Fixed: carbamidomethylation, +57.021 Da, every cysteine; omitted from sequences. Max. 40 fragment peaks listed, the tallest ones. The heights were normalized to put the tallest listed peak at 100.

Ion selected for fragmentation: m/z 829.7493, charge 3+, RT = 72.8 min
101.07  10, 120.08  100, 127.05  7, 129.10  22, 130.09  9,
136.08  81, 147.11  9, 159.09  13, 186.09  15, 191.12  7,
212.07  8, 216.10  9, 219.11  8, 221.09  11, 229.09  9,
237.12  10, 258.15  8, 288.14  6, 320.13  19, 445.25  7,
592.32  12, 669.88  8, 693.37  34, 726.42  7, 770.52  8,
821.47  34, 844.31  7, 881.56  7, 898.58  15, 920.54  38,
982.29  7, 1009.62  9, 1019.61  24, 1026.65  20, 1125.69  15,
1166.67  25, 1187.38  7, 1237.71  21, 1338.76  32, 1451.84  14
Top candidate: YGNNEGNTWLTAFVVKTFAQAR
How sure: 0.99
Chemical formula: C113H167N31O33
Monoisotopic mass: 2486.2343 Da
Mass error: -3.3 ppm
Intensity explained: 72%
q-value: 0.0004
Protein: Alpha-2-macroglobulin (LOC113922167, A0A6J2D0A8)
Location: 1033-1054
Species: Zalophus californianus
Order taken from the database: Y1-G2, N3-W9, A19-R22
Fragment ions: [(101.07, "immonium Q"), (120.08, "immonium F"), (136.08, "immonium Y"), (159.09, "immonium W"), (191.12, "int(AF-CO)"), (216.10, "int(NT)"), (219.11, "int(AF)"), (221.09, "b2"), (229.09, "int(NN)"), (288.14, "int(TW)"), (445.25, "y4"), (592.32, "y5"), (669.88, "y12++"), (693.37, "y6"), (726.42, "y13++"), (821.47, "y7"), (920.54, "y8"), (1019.61, "y9"), (1166.67, "y10"), (1237.71, "y11"), (1338.76, "y12"), (1451.84, "y13")]

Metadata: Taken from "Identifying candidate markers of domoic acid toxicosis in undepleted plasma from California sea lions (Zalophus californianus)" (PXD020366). The sample is from Zalophus californianus. Re-analysis of undepleted plasma from California sea lions with or without chronic domoic acid toxicosis, to find candidate protein markers of the disease. 31 plasma samples (14 with toxicosis, 17 without) were analysed in randomized order by label-free shotgun proteomics, with a pooled sample as technical replicate. Sample conditions: material: plasma, undepleted. Protein cleavage by trypsin. Spectra were acquired on Orbitrap Fusion Lumos.